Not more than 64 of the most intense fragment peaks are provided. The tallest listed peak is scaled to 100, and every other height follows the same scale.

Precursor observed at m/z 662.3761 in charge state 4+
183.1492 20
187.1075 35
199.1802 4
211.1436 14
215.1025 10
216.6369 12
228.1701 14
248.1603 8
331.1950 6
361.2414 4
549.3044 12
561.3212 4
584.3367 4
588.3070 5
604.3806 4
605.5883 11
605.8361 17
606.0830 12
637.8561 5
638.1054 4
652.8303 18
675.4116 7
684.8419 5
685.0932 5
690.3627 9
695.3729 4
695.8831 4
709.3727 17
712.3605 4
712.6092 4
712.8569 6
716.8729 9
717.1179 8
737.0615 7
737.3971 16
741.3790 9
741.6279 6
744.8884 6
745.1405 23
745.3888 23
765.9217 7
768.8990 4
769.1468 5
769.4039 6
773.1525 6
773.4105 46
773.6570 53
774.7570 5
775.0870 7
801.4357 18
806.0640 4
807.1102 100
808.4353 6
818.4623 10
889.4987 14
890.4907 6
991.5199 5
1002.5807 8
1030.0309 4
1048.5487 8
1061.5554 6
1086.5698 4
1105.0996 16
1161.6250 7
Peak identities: 248.1603 y2, 361.2414 y3, 561.3212 y5, 690.3627 y6, 818.4623 y7, 889.4987 y8, 1002.5807 y9, 744.8884 y13^2, 991.5199 y17^2, 1048.5487 y18^2, 1105.0996 y19^2, 737.0615 y19^3, 1161.6250 y20^2, 774.7570 y20^3, 807.1102 y21^3, 228.1701 b2, 801.4357 y7-17, 211.1436 b2-17, 737.3971 y19^3 isotope, 775.0870 y20^3 isotope
Plausible peptides:
1. VKPLLNSIRHEDELLAKEAELTK	almost certain
Mods: none; Elemental formula: C117H200N32O37; Calculated mass: 2645.4752 Da; Precursor mass error: +0.0 ppm; Protein: Myosin-9 (Myh9, Q8VDD5); Species: Mus musculus; Observed mass: 2645.475 Da; Residues whose order the peaks leave open: V1-K2, S7-H10, E11-L14, A19-E20, T22-K23

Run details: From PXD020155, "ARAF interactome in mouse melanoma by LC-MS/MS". Sample source (organism): Mus musculus. Sample conditions: strain: NRAS-mutated mouse melanoma cells; material: cultured melanoma cells; medium: HAM F-12 with 10% fetal bovine serum; extract: anti-ARAF immunoprecipitation, on-bead tryptic digest. The digesting enzyme was trypsin. MS2 spectra: HCD, acquired on Q Exactive HF-X.